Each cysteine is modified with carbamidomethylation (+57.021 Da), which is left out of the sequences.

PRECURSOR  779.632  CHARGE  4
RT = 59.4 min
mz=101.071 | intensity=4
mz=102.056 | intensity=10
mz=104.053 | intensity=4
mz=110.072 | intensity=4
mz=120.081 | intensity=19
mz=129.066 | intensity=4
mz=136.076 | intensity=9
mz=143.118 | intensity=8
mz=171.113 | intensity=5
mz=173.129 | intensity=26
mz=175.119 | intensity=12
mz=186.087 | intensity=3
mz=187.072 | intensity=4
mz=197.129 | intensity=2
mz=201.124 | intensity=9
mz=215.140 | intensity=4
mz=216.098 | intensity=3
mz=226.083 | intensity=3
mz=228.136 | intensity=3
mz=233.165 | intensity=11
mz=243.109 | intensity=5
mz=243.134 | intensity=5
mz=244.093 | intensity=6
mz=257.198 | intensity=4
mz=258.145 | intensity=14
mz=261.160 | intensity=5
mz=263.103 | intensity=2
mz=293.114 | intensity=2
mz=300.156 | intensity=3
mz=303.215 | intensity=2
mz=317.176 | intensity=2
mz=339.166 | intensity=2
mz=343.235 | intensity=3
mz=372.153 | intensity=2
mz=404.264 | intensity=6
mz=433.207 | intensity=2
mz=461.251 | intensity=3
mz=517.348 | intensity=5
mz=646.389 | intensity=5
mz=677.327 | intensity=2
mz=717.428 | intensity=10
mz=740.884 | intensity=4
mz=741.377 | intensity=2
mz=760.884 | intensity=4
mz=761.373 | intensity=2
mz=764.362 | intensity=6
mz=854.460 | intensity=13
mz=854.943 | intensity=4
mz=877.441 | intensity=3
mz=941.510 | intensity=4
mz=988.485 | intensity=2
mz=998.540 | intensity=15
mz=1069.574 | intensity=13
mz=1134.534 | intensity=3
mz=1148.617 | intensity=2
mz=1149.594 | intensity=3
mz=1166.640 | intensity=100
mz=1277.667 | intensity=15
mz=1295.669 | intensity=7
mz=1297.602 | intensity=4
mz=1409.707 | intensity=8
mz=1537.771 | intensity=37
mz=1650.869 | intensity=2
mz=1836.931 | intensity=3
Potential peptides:
  SIGLFDADSMELEGLGANEPAGSHAEITKR | 99%
Modified residues: none
Formula: C132H211N37O48S
Monoisotopic mass: 3114.4928 Da
Explained intensity: 87%
Bonds covered: 18 of 29
Source protein: OmpA family protein (FUT82_06060, A0A0B7GTU0)
Precursor neutral mass: 3114.499 Da
Residues the ladder does not order: S1-I2, L4-L12, E13-G14, S23-H24
Fragment assignments: 101.071 internal GA-CO | 102.056 immonium E | 104.053 immonium M | 110.072 immonium H | 120.081 immonium F | 129.066 internal GA | 143.118 internal IG-CO | 171.113 internal IG | 173.129 a2 | 175.119 y1 | 186.087 internal AN | 187.072 internal DA | 197.129 internal IT-H2O | 201.124 b2 | 215.140 internal IT | 216.098 internal AGS | 226.083 internal NE-H2O | 228.136 internal GLG | 233.165 internal LF-CO | 243.109 internal GAN | 243.134 internal EL | 244.093 internal NE | 258.145 b3 | 261.160 internal LF | 263.103 internal FD | 300.156 internal LEG | 303.215 y2 | 343.235 internal ITK | 372.153 internal GANE | 404.264 y3 | 433.207 internal GLFD | 517.348 y4 | 646.389 y5 | 717.428 y6 | 740.884 y14(2+) | 760.884 y15-NH3(2+) | 941.510 y8 | 998.540 y9 | 1069.574 y10 | 1148.617 y11-H2O | 1149.594 y11-NH3 | 1166.640 y11 | 1277.667 y12-H2O | 1295.669 y12 | 1409.707 y13 | 1537.771 y15 | 1650.869 y16 | 1836.931 y18

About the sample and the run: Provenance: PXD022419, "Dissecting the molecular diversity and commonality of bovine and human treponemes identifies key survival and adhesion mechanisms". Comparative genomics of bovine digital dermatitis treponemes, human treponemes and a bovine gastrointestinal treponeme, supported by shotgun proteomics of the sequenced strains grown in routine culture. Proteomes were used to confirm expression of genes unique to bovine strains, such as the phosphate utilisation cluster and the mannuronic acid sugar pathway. Sample conditions: material: cell pellet. Protein cleavage by trypsin. The instrument used was Q Exactive.